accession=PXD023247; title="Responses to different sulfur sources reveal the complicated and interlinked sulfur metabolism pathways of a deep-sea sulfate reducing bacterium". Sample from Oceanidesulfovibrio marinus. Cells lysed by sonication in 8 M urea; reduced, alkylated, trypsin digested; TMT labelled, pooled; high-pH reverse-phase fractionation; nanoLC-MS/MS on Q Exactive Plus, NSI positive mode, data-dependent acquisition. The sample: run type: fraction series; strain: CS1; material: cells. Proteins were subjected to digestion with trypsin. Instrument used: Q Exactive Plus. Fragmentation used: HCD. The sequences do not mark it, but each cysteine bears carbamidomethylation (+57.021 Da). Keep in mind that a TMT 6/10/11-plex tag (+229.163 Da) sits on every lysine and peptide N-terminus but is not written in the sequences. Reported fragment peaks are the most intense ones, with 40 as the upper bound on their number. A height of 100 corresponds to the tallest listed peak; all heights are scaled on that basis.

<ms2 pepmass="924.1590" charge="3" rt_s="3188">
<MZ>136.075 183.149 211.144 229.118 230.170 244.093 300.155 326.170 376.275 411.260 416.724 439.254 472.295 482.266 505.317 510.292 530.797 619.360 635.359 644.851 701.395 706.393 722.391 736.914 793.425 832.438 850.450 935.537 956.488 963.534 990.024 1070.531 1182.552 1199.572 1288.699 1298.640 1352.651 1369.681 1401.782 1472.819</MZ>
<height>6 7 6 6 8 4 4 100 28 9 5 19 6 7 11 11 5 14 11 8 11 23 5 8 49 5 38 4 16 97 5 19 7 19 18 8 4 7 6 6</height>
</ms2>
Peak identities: 376.275 y1, 505.317 y2, 619.360 y3, 706.393 y4, 793.425 y5, 956.488 y6, 1070.531 y7, 1199.572 y8, 1298.640 y9, 1369.681 y10, 472.295 b2, 635.359 b3, 722.391 b4, 850.450 b5, 963.534 b6, 1288.699 b9, 1401.782 b10, 1472.819 b11, 1182.552 y8-17, 1352.651 y10-17, 832.438 b5-18, 935.537 a6, 183.149 int(LP-28), 211.144 int(LP), 229.118 int(LD), 244.093 int(EN), 300.155 int(DIA), 326.170 int(PLD), 439.254 int(LPLD), 510.292 int(PLDIA), 136.075 immonium Y, 230.170 intact tag
Best candidate: ELYSQLPLDIAVENYSSNEK
Confidence: 99%
Other possibilities: none in contention
Calculated monoisotopic mass: 2769.4478 Da | Share of listed intensity explained: 91% | Protein: Cyclophilin-like domain-containing protein (DQK91_16420, A0A6P1ZD12) | Position in protein: 185-204 | Residues the ladder does not order: E1-L2, P7-D9